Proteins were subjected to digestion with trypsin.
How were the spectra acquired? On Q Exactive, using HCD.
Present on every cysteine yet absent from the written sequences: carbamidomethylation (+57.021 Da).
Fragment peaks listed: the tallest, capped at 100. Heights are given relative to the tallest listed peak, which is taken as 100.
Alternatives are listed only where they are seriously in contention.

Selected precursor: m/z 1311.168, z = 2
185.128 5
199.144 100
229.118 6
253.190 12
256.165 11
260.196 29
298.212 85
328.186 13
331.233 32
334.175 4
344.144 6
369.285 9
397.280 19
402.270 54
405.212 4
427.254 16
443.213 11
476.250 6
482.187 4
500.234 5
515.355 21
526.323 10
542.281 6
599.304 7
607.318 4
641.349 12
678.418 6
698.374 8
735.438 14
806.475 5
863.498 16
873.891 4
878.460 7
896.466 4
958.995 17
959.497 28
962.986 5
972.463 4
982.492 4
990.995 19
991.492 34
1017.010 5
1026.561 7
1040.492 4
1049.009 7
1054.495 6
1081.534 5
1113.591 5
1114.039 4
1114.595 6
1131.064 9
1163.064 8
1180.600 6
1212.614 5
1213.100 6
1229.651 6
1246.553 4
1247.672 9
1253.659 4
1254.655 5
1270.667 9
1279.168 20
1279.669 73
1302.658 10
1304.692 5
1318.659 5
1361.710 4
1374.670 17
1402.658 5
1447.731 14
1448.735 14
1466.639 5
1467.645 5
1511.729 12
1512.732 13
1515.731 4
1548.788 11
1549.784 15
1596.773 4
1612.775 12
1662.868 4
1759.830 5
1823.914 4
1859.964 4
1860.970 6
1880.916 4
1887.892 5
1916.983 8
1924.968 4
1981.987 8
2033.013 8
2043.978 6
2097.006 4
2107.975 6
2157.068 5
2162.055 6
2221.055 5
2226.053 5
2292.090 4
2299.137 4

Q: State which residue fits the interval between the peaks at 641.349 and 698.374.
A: The peaks are 57.025 apart, matching glycine (G) with residue mass 57.021.

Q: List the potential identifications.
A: VVVVEDGPTLTHGGM(+15.99)SYGAGYIAAIK
Estimated probability: 0.99

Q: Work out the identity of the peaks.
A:
* 185.128 = int IA
* 199.144 = b2
* 229.118 = int VE
* 256.165 = int IAA
* 260.196 = y2
* 298.212 = b3
* 328.186 = int VVE
* 331.233 = y3
* 334.175 = int GYI
* 344.144 = int VED
* 369.285 = a4
* 397.280 = b4
* 402.270 = y4
* 405.212 = int AGYI
* 427.254 = int VVVE
* 443.213 = int VVED
* 515.355 = y5
* 526.323 = b5
* 607.318 = int PTLTHG
* 641.349 = b6
* 678.418 = y6
* 698.374 = b7
* 735.438 = y7
* 806.475 = y8
* 863.498 = y9
* 878.460 = b9-18
* 896.466 = b9
* 958.995 = y20-64^2+
* 959.497 = y20-64^2+ iso1
* 972.463 = b20^2+
* 990.995 = y20^2+
* 991.492 = y20^2+ iso1
* 1026.561 = y10
* 1113.591 = y11
* 1114.595 = y11 iso1
* 1229.651 = b12-18
* 1247.672 = b12
* 1253.659 = y13-64
* 1254.655 = y13-64 iso1
* 1279.168 = p-64^2+
* 1302.658 = p-17^2+
* 1304.692 = b13
* 1361.710 = b14
* 1374.670 = y14
* 1447.731 = y15-64
* 1448.735 = y15-64 iso1
* 1511.729 = y15
* 1512.732 = y15 iso1
* 1548.788 = y16-64
* 1549.784 = y16-64 iso1
* 1612.775 = y16
* 1859.964 = y19-64
* 1860.970 = y19-64 iso1
* 1916.983 = y20-64